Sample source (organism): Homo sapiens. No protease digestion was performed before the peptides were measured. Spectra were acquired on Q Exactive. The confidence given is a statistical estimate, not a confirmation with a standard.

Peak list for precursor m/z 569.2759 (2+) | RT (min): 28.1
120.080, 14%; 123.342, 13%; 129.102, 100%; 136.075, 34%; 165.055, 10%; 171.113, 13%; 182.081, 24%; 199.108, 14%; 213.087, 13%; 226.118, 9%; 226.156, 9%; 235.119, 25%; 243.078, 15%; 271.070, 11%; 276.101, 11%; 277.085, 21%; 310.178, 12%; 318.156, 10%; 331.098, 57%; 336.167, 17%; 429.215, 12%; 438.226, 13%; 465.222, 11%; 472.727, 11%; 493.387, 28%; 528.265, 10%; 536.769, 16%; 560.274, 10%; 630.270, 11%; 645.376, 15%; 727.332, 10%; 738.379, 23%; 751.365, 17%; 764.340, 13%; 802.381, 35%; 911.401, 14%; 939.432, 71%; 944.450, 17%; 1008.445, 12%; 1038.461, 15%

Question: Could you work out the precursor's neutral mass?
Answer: A neutral mass of 1136.537 Da follows from (m/z − 1.00728) × 2.

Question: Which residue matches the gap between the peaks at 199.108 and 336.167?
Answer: For a gap of 137.059, the match is histidine (H), with residue mass 137.059.

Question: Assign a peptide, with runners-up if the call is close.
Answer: TPHPM[Oxidation]FTKY
Match confidence: 0.99

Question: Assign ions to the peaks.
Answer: 120.080 [Imm-F] | 136.075 [Imm-Y] | 171.113 [a2] | 182.081 [y1] | 199.108 [b2] | 310.178 [y2] | 318.156 [b3-18] | 336.167 [b3] | 560.274 [prec-18^2+] | 738.379 [y6-64] | 802.381 [y6] | 939.432 [y7]